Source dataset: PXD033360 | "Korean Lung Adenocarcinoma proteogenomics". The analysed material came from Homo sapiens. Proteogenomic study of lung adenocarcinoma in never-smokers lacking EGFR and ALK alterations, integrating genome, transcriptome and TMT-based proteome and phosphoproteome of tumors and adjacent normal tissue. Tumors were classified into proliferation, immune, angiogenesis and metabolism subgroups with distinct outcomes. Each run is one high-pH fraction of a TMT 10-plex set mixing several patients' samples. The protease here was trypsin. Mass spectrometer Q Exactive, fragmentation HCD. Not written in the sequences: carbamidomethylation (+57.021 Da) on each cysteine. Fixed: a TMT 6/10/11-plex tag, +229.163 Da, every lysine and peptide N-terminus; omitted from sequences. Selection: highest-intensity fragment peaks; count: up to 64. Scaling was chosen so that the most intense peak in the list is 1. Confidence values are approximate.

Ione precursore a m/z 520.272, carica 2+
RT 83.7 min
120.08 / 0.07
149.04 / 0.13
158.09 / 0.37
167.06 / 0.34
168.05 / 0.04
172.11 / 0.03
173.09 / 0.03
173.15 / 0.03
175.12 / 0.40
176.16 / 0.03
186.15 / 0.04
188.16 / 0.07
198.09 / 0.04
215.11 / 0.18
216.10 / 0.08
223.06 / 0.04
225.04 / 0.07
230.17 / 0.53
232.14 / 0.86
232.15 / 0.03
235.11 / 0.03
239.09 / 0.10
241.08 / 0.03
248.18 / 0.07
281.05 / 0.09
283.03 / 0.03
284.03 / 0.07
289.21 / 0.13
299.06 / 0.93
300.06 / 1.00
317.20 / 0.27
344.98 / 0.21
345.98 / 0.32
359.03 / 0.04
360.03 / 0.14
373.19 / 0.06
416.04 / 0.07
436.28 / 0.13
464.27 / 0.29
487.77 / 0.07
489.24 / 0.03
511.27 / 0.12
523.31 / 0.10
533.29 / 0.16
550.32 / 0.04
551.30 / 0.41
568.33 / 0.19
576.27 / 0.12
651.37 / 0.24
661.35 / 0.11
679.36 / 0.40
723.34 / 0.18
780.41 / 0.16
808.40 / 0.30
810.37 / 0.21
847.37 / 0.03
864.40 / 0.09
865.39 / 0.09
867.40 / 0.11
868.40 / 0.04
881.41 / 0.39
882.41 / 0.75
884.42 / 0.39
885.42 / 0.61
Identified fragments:
120.08,Imm-F
158.09,y_1-NH3
175.12,y_1
215.11,y_2-NH3
230.17,tag ion
232.14,y_2
289.21,a_1
317.20,b_1
436.28,a_2
464.27,b_2
489.24,y_4
511.27,p-H2O++
523.31,a_3
533.29,b_3-H2O
551.30,b_3
576.27,y_5
651.37,a_4
661.35,b_4-H2O
679.36,b_4
723.34,y_6
780.41,a_5
808.40,b_5
Matches:
  SFSQEGR | almost certain
Modifications: only the fixed ones | Chemical formula: C41[13C]4H71N12[15N]O15 | Theoretical neutral mass: 1038.5297 Da | Cleavages seen: 6 of 6 | Protein match: RNA-binding protein RO60 (RO60, P10155) | Precursor neutral mass: 1038.529 Da